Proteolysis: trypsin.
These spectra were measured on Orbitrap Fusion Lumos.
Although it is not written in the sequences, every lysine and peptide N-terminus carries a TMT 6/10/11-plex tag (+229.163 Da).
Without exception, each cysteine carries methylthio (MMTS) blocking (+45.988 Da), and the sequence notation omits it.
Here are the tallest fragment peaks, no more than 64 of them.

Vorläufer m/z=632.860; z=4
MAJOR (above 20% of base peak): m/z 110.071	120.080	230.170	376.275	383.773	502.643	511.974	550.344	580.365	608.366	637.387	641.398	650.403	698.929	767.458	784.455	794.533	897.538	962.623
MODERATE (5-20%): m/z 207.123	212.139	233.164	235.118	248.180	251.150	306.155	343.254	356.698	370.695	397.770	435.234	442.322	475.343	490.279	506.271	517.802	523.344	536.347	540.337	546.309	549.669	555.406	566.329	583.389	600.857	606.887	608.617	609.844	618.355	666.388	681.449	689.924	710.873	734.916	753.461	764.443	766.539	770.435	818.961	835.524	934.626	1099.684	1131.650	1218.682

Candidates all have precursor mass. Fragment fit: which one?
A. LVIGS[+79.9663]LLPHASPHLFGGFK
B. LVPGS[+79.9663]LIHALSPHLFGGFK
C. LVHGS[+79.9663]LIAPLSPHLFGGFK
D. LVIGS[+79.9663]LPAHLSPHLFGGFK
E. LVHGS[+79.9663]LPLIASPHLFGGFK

Option: D; peptide: LVIGS[+79.9663]LPAHLSPHLFGGFK. Tally of matched b and y ions: 16 for A, 15 for B, 14 for C, 20 for D and 13 for E.

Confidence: 99%
What each peak is: immonium H at 110.071; immonium F at 120.080; internal PH-CO at 207.123; cleaved tag at 230.170; internal PH at 235.118; internal HL at 251.150; internal PAH at 306.155; b1 at 343.254; y1 at 376.275; internal HLSP at 435.234; b2 at 442.322; y11^3+ at 490.279; internal PAHLS at 506.271; y7^2+ at 517.802; y2 at 523.344; y13^3+ at 546.309; b9-H3PO4^2+ at 550.344; b3 at 555.406; y8^2+ at 566.329; y3 at 580.365; b10-H3PO4^2+ at 606.887; precursor-H3PO4^4+ at 608.366; precursor-H3PO4^4+ 13C at 608.617; y9^2+ at 609.844; y4 at 637.387; b11-H3PO4^2+ at 650.403; y10^2+ at 666.388; b5-H3PO4 at 681.449; b12-H3PO4^2+ at 698.929; y11^2+ at 734.916; b13-H3PO4^2+ at 767.458; y12^2+ at 770.435; y5 at 784.455; b6-H3PO4 at 794.533; y13^2+ at 818.961; y6 at 897.538; b8-H3PO4 at 962.623; b9-H3PO4 at 1099.684; y8 at 1131.650; y9 at 1218.682